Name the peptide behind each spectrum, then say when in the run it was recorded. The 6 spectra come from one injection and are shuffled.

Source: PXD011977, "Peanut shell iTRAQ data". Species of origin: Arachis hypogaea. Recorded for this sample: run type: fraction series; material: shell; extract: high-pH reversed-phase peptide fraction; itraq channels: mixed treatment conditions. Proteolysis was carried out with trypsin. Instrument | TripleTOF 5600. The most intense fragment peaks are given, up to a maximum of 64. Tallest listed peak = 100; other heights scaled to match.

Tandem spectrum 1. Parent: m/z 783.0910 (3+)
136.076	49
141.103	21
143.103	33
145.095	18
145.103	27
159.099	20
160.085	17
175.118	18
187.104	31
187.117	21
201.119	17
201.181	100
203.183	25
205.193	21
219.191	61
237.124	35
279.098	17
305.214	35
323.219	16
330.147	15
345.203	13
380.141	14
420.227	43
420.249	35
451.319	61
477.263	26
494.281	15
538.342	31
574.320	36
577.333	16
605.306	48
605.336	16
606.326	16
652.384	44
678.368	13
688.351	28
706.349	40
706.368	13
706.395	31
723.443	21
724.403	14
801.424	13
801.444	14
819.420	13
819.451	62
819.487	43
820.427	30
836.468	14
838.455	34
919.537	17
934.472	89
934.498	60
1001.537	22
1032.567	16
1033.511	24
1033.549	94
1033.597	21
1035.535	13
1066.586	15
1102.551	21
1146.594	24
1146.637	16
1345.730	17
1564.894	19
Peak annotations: y1 +K(itraq8) at 451.319, y2 +S at 538.342, y3 +N at 652.384, y4 +A at 723.443, y5 +D at 838.455, y6 +Y at 1001.537, y7 +T at 1102.551, b2 +(itraq8)-N(deam)G at 477.263, b4 +QT at 706.368, b5 +L at 819.451, b6 +N(deam) at 934.472, b7 +V at 1033.549, b8 +L at 1146.637, y4-NH3 at 706.395, b4-H2O at 688.351, b5-H2O at 801.444, a3 at 577.333, imm. Y at 136.076, cleaved tag at 305.214
Possible sequences:
* (itraq8)-N(deam)GQTLN(deam)VLVTYDANSK(itraq8) - 0.99
Elution time: 24.9 minutes

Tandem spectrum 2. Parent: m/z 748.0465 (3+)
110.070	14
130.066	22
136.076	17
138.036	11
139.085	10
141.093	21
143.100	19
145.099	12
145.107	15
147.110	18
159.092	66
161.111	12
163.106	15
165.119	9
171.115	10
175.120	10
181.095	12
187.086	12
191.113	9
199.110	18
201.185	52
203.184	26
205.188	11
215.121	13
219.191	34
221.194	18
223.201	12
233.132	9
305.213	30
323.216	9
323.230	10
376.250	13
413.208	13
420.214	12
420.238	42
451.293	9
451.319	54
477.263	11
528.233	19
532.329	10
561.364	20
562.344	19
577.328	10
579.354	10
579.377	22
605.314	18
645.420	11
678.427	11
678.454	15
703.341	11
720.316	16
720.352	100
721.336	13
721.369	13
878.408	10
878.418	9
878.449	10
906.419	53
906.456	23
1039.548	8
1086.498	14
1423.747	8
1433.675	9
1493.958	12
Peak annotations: y1 +K(itraq8) at 451.319, y2 +Q at 579.377, y3 +V at 678.454, y6 +DDM at 1039.548, b1 +(itraq8)-N(deam) at 420.238, b2 +G at 477.263, b3 +Q at 605.314, b4 +D at 720.352, b5 +W at 906.419, b10 at 1433.675, y2-H2O at 561.364, y2-NH3 at 562.344, b7-H2O at 1086.498, a3 at 577.328, int. PTVDD at 528.233, imm. W at 159.092, cleaved tag at 305.213
Possible sequences:
* (itraq8)-N(deam)GQDWPTVDDMVQK(itraq8) - 0.99
Elution time: 26.8 minutes

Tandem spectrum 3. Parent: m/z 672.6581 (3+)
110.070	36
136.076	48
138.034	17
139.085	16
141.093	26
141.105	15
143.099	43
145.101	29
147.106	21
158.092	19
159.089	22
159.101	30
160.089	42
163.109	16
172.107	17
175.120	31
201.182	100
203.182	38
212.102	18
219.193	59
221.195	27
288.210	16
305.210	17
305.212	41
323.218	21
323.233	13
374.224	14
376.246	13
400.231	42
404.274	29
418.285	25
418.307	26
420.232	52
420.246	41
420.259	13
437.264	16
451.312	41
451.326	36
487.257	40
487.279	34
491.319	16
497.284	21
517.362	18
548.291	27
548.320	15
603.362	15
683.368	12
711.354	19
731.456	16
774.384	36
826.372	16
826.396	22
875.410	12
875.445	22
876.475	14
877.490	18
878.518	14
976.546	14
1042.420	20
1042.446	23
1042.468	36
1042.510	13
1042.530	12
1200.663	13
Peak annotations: y1 +R at 175.120, y4 +PAG at 400.231, y5 +S at 487.257, y7 +TW at 774.384, y8 +T at 875.445, b1 +(itraq8)-N(deam) at 420.246, b2 +Q at 548.291, b3 +Y at 711.354, b4 +D at 826.396, b6 +TD at 1042.468, y1-NH3 at 158.092, a3 at 683.368, imm. Y at 136.076, imm. W at 159.089, cleaved tag at 305.212
Possible sequences:
* (itraq8)-N(deam)QYDTDVTTWSPAGR - 0.98
Elution time: 19.2 minutes

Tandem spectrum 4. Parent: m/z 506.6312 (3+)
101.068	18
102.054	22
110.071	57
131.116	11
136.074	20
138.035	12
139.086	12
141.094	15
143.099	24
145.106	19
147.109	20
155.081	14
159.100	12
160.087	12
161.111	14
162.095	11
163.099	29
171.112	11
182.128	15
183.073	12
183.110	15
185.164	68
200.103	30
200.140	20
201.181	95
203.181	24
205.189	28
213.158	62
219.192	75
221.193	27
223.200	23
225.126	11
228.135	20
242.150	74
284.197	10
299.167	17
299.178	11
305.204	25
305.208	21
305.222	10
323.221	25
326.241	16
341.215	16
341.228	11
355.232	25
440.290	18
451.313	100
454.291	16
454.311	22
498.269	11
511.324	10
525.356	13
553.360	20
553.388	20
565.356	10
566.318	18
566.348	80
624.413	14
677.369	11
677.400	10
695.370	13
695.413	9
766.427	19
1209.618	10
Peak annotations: y1 +K(itraq8) at 451.313, y2 +D at 566.348, y4 +AE at 766.427, b2 +VL at 213.158, b3 +I at 326.241, b4 +Q at 454.311, b6 +VA at 624.413, y3-H2O at 677.369, a2 at 185.164
Possible sequences:
* VLIQVAQAEDK(itraq8) - 0.99
Elution time: 14.0 minutes

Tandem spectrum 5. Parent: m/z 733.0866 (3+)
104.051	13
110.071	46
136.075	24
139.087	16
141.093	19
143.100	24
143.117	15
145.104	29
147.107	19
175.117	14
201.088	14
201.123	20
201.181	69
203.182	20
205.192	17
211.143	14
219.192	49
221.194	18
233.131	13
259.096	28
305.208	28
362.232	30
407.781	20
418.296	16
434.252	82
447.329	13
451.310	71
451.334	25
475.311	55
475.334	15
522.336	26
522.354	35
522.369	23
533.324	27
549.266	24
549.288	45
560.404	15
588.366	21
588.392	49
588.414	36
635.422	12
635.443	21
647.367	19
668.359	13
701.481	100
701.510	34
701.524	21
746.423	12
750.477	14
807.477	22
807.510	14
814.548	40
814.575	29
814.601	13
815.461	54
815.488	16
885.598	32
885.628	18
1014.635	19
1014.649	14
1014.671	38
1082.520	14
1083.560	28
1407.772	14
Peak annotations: y1 +K(itraq8) at 451.310, y2 +A at 522.354, y3 +L at 635.443, y4 +N(deam) at 750.477, y5 +G at 807.477, b1 +(itraq8)-G at 362.232, b2 +L at 475.311, b3 +L at 588.392, b4 +L at 701.481, b5 +L at 814.575, b6 +A at 885.598, b7 +E at 1014.649, a2 at 447.329, a3 at 560.404, imm. M at 104.051, cleaved tag at 305.208
Possible sequences:
* (itraq8)-GLLLLAEMSSAGN(deam)LAK(itraq8) - 0.85
Elution time: 54.0 minutes

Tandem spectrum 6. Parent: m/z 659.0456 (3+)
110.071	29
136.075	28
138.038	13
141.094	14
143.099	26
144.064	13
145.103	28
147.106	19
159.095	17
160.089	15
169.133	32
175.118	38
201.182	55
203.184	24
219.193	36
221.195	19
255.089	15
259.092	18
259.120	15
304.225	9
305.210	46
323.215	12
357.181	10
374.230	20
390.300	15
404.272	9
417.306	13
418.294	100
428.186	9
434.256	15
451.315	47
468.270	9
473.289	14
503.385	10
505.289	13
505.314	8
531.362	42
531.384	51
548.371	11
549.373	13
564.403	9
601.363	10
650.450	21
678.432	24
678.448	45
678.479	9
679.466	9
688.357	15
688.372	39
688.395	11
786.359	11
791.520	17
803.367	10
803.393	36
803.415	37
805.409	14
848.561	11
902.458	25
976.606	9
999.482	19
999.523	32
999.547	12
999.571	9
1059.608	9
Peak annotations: y1 +R at 175.118, y4 +VAQ at 473.289, y6 +SQ at 688.372, y7 +N(deam) at 803.393, y8 +V at 902.458, y9 +P at 999.523, b1 +(itraq8)-I at 418.294, b2 +I at 531.384, b3 +F at 678.448, b4 +I at 791.520, b5 +G at 848.561, b6 +Q at 976.606, y3-NH3 at 357.181, y7-NH3 at 786.359, a1 at 390.300, a2 at 503.385, a3 at 650.450, cleaved tag at 305.210
Possible sequences:
* (itraq8)-IIFIGQPVN(deam)SQVAQR - 0.98
Elution time: 30.4 minutes